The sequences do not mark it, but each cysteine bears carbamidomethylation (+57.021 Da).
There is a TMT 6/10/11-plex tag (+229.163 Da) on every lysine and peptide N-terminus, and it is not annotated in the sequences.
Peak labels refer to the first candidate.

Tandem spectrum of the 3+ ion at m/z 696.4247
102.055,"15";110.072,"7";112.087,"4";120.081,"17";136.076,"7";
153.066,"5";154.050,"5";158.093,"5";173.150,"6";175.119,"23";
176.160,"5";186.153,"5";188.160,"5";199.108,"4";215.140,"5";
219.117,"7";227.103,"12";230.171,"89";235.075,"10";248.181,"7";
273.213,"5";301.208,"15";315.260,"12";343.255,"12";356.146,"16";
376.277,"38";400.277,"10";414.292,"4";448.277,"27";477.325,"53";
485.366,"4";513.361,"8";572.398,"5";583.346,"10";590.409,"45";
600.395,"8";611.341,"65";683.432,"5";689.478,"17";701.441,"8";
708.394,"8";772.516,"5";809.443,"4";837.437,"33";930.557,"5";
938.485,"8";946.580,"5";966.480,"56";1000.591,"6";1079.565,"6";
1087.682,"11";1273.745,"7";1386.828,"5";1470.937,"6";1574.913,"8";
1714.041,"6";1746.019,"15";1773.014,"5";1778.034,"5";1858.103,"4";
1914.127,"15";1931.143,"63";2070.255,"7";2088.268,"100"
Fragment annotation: {"y1": 175.119, "y7": 1087.682, "y9": 1273.745, "y10": 1386.828, "y12": 1574.913, "b1": 343.255, "b2": 400.277, "b3": 513.361, "b4": 600.395, "b5": 701.441, "b8": 1000.591, "b10": 1470.937, "y1-NH3": 158.093, "b5-H2O": 683.432, "a1": 315.260, "a3": 485.366, "a4": 572.398, "Imm-E": 102.055, "Imm-R-NH3": 112.087, "intact tag": 230.171}
Candidate: LGLSTLGELKQNLSR
Assignment confidence: 0.90
Modified residues: only the fixed ones
Precursor error: +0.3 ppm
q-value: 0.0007
Precursor neutral mass: 2086.252 Da

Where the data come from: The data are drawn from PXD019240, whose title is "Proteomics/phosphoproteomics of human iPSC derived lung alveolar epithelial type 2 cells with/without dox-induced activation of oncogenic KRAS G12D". The origin of the sample is Homo sapiens. Digestion enzyme: trypsin. For these measurements the instrument was Q Exactive HF-X. Peaks come from MaxQuant's processed lists, in which most multiply charged fragments are given as 1+.